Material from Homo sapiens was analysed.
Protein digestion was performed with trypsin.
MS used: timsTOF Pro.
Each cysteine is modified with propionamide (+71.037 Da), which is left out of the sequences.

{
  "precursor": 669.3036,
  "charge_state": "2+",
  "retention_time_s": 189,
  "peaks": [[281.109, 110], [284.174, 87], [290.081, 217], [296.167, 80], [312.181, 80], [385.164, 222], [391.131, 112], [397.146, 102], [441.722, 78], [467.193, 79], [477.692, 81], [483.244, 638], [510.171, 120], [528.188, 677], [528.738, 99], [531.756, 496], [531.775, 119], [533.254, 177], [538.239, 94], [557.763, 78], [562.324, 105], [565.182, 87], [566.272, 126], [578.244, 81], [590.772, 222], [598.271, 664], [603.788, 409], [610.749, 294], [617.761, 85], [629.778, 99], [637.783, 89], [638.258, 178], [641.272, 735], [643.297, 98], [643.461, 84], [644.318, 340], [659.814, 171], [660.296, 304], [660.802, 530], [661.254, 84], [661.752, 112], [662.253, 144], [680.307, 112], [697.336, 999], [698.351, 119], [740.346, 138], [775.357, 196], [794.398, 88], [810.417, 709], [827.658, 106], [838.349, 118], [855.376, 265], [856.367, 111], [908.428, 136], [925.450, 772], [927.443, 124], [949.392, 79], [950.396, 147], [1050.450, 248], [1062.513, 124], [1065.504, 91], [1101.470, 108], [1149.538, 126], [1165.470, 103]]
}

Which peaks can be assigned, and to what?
{"312.18": "y2 +HR", "483.24": "y4 +GN", "598.27": "y5 +D", "697.34": "y6 +V", "810.42": "y7 +I", "925.45": "y8 +D", "1062.51": "y9 +H", "531.76": "y9++", "1149.54": "y10 +S", "603.79": "y11++ +G", "528.19": "b5", "641.27": "b6 +I", "740.35": "b7 +V", "855.38": "b8 +D", "680.31": "y6-NH3", "908.43": "y8-NH3", "566.27": "y10-H2O++", "510.17": "b5-H2O", "660.30": "precursor-H2O++", "660.80": "precursor-NH3++", "397.15": "internal GSHD"}

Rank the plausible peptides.
- MGSHDIVDGNHR [99%]

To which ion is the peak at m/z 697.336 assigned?
m/z 697.336 is assigned as y6, that is, the last 6 residues (VDGNHR), charge 1+.

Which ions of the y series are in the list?
y2, y4, y5, y6, y7, y8, y9, y10 and y11.

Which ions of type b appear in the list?
b5, b6, b7 and b8.